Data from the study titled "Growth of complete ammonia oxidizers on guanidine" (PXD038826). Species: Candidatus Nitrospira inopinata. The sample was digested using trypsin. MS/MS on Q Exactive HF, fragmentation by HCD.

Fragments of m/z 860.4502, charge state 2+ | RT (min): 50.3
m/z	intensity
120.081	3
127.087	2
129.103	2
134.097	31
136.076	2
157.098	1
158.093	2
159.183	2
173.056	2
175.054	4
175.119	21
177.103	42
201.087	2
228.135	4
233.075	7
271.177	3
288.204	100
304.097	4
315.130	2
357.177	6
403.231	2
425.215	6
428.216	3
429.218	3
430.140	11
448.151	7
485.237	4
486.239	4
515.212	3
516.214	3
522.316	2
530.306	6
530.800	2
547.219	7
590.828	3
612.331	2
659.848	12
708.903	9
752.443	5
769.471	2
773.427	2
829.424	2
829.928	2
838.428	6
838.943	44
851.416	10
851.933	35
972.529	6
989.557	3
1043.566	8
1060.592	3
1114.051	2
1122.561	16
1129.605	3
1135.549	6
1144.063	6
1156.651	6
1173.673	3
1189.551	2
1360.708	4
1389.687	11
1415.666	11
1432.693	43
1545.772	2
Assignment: [+43.0058]-MESGVIAGYPLRDIR (highly likely)
Formula: C74H122N22O23S | Calculated monoisotopic mass: 1718.8774 Da | Precursor mass error: +4.9 ppm | Matched intensity: 55% | Bond coverage: 10 of 14 | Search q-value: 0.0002 | Protein match: Elongation factor G (fusA, A0A0S4KTS3) | Residues: 549-563 | Precursor neutral mass: 1718.886 Da
Ions assigned: GV-CO internal at 129.103 | imm. Y at 136.076 | GV internal at 157.098 | y1-NH3+ at 158.093 | b1+ at 175.054 | y1+ at 175.119 | y2-NH3+ at 271.177 | y2+ at 288.204 | b2+ at 304.097 | y3+ at 403.231 | b4-H2O+ at 430.140 | b4+ at 448.151 | YPLR internal at 530.306 | y9++ at 530.800 | b5+ at 547.219 | y13++ at 708.903 | y6-NH3+ at 752.443 | y6+ at 769.471 | y14++ at 773.427 | prec-NH3++ at 851.933 | y8-NH3+ at 972.529 | y8+ at 989.557 | y9-NH3+ at 1043.566 | y9+ at 1060.592 | y10-NH3+ at 1156.651 | y10+ at 1173.673 | b13-NH3+ at 1415.666 | b13+ at 1432.693 | b14+ at 1545.772